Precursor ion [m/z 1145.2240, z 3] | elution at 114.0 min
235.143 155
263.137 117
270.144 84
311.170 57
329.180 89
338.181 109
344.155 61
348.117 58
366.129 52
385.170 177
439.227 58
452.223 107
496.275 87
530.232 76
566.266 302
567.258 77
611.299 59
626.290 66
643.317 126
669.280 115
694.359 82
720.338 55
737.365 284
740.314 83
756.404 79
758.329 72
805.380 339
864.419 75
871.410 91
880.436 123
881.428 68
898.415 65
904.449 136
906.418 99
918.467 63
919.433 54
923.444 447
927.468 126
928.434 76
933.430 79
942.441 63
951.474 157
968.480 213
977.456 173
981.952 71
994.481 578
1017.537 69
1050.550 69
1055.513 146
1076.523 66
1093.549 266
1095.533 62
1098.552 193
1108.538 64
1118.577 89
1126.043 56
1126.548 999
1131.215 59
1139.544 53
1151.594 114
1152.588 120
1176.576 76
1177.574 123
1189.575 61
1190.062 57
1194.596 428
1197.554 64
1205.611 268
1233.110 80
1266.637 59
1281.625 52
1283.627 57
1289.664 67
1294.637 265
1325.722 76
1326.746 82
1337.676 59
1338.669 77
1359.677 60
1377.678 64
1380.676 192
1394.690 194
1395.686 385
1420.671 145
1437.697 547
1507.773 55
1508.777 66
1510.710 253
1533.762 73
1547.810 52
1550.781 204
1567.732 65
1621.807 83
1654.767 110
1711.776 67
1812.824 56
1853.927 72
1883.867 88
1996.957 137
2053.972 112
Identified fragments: a2 235.143, b2 263.137, int. PAT 270.144, y2 338.181, int. YDS-18 348.117, int. YDS 366.129, int. PATD 385.170, y3 452.223, y4 566.266, y5-17 720.338, y5 737.365, y6-17 906.418, y6 923.444, b19-18^2 933.430, b19^2 942.441, b8 968.480, y7-17 977.456, y7 994.481, b9 1055.513, y8-17 1076.523, y8 1093.549, a10 1098.552, b10-18 1108.538, b10 1126.548, precursor-17^3 1139.544, y9-18 1176.576, y9-17 1177.574, y22^2 1190.062, y9 1194.596, a12 1266.637, b12 1294.637, b13-18 1377.678, y10 1380.676, b13 1395.686, y11-17 1420.671, y11 1437.697, b14 1510.710, y12-17 1533.762, y12 1550.781, b15 1567.732, y13 1621.807, b16 1654.767, b17 1711.776, b18 1812.824, b19 1883.867, b20 1996.957, b21 2053.972
Candidates:
1) YVLTGRYDSAPATDGSGTALGWTVAWK(carb)NNYR (90%)
PTMs: carbamylation on K27
Theoretical neutral mass: 3432.6487 Da
Intensity explained: 64%
Backbone bonds with an ion: 22 of 30
Protein match: Streptavidin (P22629)
Protein positions: 78-108
Species: Streptomyces avidinii
Precursor neutral mass: 3432.650 Da
Residues the ladder does not order: Y1-V2, L3-D8, P11-A12, Y30-R31

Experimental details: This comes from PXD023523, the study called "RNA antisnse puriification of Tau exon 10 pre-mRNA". Source organism: Homo sapiens. The sample: strain: SH-SY5Y; material: cells; genotype: stably expressing Tau minigene; treatment: GAPDH mRNA probe pull-down (control); extract: RNA antisense purification after UV crosslinking. The protein sample was treated with trypsin for digestion. The instrument in this experiment was Q Exactive HF; ions were fragmented by HCD.